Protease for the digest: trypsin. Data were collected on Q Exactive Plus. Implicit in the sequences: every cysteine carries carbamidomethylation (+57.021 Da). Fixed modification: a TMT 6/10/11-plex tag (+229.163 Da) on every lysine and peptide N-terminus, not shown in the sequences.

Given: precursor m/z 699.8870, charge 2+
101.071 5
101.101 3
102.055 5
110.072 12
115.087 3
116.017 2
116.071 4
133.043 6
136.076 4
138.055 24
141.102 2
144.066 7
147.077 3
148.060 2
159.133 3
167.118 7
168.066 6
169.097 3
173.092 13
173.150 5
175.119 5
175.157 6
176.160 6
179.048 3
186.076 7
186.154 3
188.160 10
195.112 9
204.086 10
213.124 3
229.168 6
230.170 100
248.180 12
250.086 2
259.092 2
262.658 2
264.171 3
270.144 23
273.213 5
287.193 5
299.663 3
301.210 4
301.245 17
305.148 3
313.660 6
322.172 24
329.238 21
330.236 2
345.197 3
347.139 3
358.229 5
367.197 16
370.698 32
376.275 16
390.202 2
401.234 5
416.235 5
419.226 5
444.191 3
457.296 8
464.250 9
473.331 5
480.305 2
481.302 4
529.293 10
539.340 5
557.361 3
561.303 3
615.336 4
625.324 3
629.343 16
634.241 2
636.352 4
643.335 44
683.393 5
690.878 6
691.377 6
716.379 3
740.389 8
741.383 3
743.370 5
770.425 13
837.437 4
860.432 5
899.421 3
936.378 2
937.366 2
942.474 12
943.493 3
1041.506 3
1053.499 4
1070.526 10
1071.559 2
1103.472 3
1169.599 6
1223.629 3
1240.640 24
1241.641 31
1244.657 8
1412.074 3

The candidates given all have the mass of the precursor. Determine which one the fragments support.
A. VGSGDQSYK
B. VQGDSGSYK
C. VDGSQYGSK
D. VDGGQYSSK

Choose B, VQGDSGSYK. Matched b and y ion counts: 5 for A, 11 for B, 5 for C and 3 for D.

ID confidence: firm, 99%
Ions assigned: 101.071 is Imm-Q, 136.076 is Imm-Y, 230.170 is cleaved tag, 301.245 is a1+, 329.238 is b1+, 376.275 is y1+, 457.296 is b2+, 539.340 is y2+, 629.343 is b4+, 683.393 is y4+, 690.878 is prec-H2O++, 691.377 is prec-NH3++, 716.379 is b5+, 770.425 is y5+, 860.432 is b7+, 942.474 is y7+, 1053.499 is y8-NH3+, 1070.526 is y8+